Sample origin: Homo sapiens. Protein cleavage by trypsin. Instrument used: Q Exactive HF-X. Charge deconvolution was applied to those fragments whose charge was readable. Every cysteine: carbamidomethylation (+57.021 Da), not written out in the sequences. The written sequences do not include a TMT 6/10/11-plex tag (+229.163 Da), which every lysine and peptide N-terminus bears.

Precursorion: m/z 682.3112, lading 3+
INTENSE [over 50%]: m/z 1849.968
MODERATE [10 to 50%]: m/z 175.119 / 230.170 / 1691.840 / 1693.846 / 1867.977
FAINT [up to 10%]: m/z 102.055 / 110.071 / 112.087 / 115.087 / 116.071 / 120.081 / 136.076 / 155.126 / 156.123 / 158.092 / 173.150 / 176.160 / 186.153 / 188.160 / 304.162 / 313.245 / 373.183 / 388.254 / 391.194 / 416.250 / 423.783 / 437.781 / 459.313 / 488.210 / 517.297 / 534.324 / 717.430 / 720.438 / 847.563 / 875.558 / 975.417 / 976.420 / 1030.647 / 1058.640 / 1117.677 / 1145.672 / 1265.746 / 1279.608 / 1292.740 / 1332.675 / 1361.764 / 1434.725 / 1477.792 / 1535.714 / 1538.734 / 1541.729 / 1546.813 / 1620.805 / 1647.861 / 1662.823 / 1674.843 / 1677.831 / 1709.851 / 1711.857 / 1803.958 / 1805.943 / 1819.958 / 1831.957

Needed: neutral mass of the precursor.
2043.912 Da, found by subtracting 1.00728 from the m/z and multiplying the difference by 3.

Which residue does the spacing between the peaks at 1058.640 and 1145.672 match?
Taking the difference yields 87.032, in agreement with serine (S), residue mass 87.032.

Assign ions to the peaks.
y1 175.119
y2 304.162
b1 416.250
b2 517.297
b3++ 437.781
b5 1058.640
b6 1145.672
b7 1292.740
y1-NH3 158.092
y3-H3PO4 373.183
y4-H3PO4 488.210
b8-H3PO4 1361.764
a1 388.254
a5 1030.647
a6 1117.677
imm. E 102.055
imm. R-NH3 112.087
imm. F 120.081
whole tag 230.170

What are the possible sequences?
#1 WTKPSSFS[Phospho]DS[Phospho]ER	almost certain

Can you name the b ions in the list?
b1, b2, b3, b5, b6 and b7.

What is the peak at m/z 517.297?
Identity of m/z 517.297: b2 - the first 2 residues (WT), charge 1+.

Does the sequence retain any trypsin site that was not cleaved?
It has none.